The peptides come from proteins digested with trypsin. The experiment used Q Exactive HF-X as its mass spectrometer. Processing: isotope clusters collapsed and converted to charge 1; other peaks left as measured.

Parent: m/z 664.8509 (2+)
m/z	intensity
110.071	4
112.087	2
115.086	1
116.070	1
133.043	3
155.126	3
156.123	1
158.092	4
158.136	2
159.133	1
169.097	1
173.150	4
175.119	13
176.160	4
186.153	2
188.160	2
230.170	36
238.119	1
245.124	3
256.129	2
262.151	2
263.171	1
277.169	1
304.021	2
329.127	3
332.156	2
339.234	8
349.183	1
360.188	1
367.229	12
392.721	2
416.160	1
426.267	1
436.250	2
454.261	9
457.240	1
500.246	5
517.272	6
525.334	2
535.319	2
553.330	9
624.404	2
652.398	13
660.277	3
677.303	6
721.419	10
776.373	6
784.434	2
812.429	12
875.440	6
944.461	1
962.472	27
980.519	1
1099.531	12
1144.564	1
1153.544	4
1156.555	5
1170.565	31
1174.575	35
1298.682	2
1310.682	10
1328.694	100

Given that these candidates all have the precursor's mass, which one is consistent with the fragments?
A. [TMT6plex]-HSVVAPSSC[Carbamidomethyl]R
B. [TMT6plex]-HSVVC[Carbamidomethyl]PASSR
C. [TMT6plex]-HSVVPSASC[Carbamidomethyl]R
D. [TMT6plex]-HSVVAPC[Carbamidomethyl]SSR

B fits best. Matching b and y ions: 9 for A, 14 for B, 9 for C and 12 for D.

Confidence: confident, 99%
Ions assigned:
imm(H): 110.071
imm(R-NH3): 112.087
imm(C(cam)): 133.043
y1-NH3: 158.092
y1: 175.119
intact tag: 230.170
int PAS-H2O: 238.119
y2-NH3: 245.124
int PAS: 256.129
y2: 262.151
int C[Carbamidomethyl]PA: 329.127
y3-NH3: 332.156
a1: 339.234
y3: 349.183
b1: 367.229
int C[Carbamidomethyl]PAS: 416.160
a2: 426.267
b2-H2O: 436.250
b2: 454.261
y5-NH3: 500.246
y5: 517.272
a3: 525.334
b3-H2O: 535.319
b3: 553.330
a4: 624.404
b4: 652.398
y6-NH3: 660.277
y6: 677.303
y7: 776.373
a5: 784.434
b5: 812.429
y8: 875.440
y9-H2O: 944.461
y9: 962.472
b7: 980.519
parent: 1328.694